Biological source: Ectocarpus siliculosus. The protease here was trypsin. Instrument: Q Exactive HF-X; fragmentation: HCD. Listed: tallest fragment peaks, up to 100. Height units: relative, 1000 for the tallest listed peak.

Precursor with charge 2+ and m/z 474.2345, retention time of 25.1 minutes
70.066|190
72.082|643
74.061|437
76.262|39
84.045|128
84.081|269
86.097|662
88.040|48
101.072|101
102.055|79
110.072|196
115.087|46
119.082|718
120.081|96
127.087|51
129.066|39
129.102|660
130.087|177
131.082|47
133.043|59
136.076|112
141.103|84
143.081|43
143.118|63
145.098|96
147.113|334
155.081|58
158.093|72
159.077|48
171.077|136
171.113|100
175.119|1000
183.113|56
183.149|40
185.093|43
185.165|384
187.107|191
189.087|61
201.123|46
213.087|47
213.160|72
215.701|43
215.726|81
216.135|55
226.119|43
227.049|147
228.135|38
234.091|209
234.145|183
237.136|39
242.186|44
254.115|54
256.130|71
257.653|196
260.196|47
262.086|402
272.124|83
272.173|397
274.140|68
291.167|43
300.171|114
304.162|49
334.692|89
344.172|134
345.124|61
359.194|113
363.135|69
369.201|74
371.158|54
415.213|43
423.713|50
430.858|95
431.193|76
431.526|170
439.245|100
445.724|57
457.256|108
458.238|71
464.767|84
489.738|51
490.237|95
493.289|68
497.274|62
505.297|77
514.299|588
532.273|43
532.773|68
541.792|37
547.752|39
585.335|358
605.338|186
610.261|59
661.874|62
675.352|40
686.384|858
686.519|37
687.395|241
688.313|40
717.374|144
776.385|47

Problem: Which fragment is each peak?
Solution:
| m/z | ion |
|---|---|
| 175.119 | y1 |
| 686.384 | y6 |
| 86.097 | imm. L/I |
| 514.299 | y4 |
| 74.061 | a1 |
| 262.086 | b2 |
| 585.335 | y5 |
| 234.091 | a2 |
| 257.653 | y4++ |
| 70.066 | imm. P |
| 84.045 | imm. E-H2O |
| 334.692 | y6-H2O++ |
| 102.055 | imm. E |
| 158.093 | y1-NH3 |
| 363.135 | b3 |
| 497.274 | y4-NH3 |
| 345.124 | b3-H2O |
| 133.043 | imm. C(cam) |
| 423.713 | y7++ |
| 304.162 | y2 |

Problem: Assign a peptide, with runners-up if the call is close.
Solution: TC(cam)TAPIER (0.99)